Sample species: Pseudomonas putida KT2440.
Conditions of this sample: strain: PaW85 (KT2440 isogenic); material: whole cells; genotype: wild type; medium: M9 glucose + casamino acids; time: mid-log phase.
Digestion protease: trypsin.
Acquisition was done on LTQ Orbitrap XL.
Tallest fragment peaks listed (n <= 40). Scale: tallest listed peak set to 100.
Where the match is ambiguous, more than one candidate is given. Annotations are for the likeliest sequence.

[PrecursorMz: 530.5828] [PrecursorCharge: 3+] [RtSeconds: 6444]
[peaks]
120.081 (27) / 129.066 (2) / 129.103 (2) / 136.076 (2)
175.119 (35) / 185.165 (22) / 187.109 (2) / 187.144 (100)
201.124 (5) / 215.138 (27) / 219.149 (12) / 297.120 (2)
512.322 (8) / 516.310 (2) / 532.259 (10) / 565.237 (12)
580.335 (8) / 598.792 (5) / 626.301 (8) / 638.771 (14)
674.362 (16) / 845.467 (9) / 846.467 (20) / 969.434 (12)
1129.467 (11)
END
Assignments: y1 +R (175.119) | y5 (626.301) | y8 +DDI (969.434) | y9 +C(+57.02) (1129.467) | y9^2 (565.237) | y10^2 +F (638.771) | b2 +TI (215.138) | a2 (187.144) | imm F (120.081)
Leading candidate: TIVFC(+57.02)DDINHAER
Certainty: secure
PTMs: carbamidomethylation on C5
Formula: C67H104N20O23S
Share of listed intensity explained: 66%
Bonds covered: 6 of 12
Protein: Type I restriction enzyme EcoAI R protein (hsdR, Q88DS9)
Protein positions: 422-434
Organism: Pseudomonas putida
Residues the ladder does not order: T1-I2, D6-I8, N9-E12